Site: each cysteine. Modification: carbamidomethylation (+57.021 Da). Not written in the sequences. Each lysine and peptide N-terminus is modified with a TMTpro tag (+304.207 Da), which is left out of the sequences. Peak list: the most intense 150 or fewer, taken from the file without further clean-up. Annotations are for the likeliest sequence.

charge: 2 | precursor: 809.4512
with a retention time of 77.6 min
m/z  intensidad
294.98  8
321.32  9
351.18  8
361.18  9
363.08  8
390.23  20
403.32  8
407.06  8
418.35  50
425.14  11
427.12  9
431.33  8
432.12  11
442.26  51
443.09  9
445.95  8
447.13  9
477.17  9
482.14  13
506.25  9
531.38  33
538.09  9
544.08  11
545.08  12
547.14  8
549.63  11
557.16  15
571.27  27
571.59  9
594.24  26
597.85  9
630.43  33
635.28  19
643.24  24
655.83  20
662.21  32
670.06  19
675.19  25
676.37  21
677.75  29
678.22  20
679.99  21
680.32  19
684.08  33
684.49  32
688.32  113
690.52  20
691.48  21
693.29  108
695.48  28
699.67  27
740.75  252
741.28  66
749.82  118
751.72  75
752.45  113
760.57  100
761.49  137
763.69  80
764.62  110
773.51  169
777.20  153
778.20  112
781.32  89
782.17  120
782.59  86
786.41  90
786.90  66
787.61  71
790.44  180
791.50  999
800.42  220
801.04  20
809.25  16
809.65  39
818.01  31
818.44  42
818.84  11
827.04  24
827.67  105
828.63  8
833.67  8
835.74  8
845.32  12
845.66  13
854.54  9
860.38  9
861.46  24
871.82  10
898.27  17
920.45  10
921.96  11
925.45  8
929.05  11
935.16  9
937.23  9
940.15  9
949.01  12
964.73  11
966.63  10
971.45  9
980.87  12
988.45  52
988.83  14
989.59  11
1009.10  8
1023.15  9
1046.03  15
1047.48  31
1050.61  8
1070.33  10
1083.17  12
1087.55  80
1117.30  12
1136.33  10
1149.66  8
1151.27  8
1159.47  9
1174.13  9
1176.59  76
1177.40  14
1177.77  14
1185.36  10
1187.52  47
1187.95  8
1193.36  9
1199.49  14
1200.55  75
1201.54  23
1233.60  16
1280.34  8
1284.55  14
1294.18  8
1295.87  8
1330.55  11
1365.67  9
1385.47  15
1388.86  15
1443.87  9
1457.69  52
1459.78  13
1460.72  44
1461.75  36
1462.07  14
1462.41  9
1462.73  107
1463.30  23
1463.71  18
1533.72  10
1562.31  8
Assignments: 442.26 [y4]; 571.27 [y5]; 988.45 [y9]; 1087.55 [y10]; 1200.55 [y11]; 418.35 [b1]; 531.38 [b2]; 630.43 [b3]; 790.44 [b4]; 861.46 [b5]; 1047.48 [b7]; 1176.59 [b8]; 773.51 [b4-NH3]; 390.23 [a1]; 800.42 [prec-H2O²⁺]; 443.09 [y4+i]; 1177.40 [b8+i]; 1201.54 [y11+i]
Putative peptide: LLVCAGEEGPLR [firm]
Mods: only the fixed ones | Matched intensity: 19% | Bond coverage: 7 of 11 | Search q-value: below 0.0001 | Neutral mass: 1616.888 Da

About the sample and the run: The sample is from Streptomyces formicae. Sample details: material: whole-cell biomass; medium: SFM agar; time: 5 days growth. The peptides come from proteins digested with trypsin. Data were collected with CID fragmentation on Orbitrap Eclipse. Fragment masses are of low resolution, good to about 0.5 m/z.